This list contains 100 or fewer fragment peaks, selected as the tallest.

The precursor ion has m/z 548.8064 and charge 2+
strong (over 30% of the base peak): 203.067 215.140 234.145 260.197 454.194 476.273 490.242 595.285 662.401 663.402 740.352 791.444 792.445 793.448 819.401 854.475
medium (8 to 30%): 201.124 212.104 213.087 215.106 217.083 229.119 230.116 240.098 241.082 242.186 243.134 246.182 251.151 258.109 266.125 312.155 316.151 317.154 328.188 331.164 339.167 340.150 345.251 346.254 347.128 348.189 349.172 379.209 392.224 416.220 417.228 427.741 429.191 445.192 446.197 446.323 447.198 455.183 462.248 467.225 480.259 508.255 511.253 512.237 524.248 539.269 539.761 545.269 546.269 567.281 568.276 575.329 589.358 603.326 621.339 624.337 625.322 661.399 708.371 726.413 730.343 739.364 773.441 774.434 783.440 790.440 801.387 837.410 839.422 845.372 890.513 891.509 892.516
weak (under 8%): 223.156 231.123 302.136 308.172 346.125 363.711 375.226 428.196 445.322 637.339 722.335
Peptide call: ELAGHITDLK
ID confidence: 99%
Mods: none
Molecular formula: C48H81N13O16
Error: +5.3 ppm
Explained intensity: 32%
Bonds covered: 7 of 9
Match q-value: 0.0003
Protein's organism: Galleria mellonella
Ion assignments: 260.20 (y2), 375.23 (y3), 476.27 (y4), 589.36 (y5), 726.41 (y6), 363.71 (y6 2+), 783.44 (y7), 392.22 (y7 2+), 854.48 (y8), 427.74 (y8 2+), 243.13 (b2), 508.26 (b5), 621.34 (b6), 837.41 (b8), 242.19 (y2-H2O), 490.24 (b5-H2O), 603.33 (b6-H2O), 819.40 (b8-H2O), 215.14 (a2), 480.26 (a5), 266.13 (int AGH), 308.17 (int GHI), 379.21 (int LAGH), 467.23 (int HITD)

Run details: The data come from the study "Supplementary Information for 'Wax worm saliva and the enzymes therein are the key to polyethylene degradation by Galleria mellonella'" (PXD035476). The sample comes from Galleria mellonella. Sample conditions: material: saliva; time: larva; medium: beeswax. Peptides were generated by digestion with trypsin. Acquisition instrument: Q Exactive HF.